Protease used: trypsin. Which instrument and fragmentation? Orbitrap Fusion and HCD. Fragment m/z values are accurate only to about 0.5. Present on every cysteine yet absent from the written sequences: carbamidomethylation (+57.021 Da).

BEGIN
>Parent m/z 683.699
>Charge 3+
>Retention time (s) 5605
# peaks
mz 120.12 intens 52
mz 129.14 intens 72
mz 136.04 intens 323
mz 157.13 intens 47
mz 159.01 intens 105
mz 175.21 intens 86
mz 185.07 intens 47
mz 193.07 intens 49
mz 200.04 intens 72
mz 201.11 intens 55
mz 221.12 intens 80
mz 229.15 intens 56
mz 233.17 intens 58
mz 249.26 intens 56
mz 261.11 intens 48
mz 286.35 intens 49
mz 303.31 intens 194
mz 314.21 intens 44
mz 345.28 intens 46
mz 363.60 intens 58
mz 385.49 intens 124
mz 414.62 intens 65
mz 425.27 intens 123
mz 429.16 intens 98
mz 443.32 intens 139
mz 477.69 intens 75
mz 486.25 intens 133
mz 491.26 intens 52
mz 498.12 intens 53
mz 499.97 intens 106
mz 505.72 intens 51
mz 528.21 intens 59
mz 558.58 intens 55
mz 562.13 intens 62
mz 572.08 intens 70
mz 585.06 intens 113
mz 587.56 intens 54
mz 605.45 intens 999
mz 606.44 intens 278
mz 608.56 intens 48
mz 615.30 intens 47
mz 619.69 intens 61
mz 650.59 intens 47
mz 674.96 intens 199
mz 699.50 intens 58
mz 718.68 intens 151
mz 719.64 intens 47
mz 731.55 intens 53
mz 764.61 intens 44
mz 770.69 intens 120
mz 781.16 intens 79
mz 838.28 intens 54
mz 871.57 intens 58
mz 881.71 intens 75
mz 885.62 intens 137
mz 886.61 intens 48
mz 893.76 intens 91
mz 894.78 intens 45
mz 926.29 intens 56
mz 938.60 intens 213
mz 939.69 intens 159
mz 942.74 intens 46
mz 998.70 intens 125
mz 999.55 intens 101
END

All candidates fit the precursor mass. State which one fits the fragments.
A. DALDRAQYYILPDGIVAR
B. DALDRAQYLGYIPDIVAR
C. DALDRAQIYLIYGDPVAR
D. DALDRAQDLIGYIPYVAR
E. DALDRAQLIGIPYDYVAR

Choice D, DALDRAQDLIGYIPYVAR. b and y ion matches: 8 for A, 6 for B, 6 for C, 15 for D and 5 for E.

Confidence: high
Annotation:
175.21  y1
345.28  y3
605.45  y5
303.31  y5++
718.68  y6
881.71  y7
938.60  y8
770.69  b7
885.62  b8
443.32  b8++
998.70  b9
499.97  b9++
585.06  b11++
587.56  y5-H2O
893.76  b16-H2O++
136.04  imm Y
606.44  y5 isotope
719.64  y6 isotope
886.61  b8 isotope
939.69  y8 isotope
999.55  b9 isotope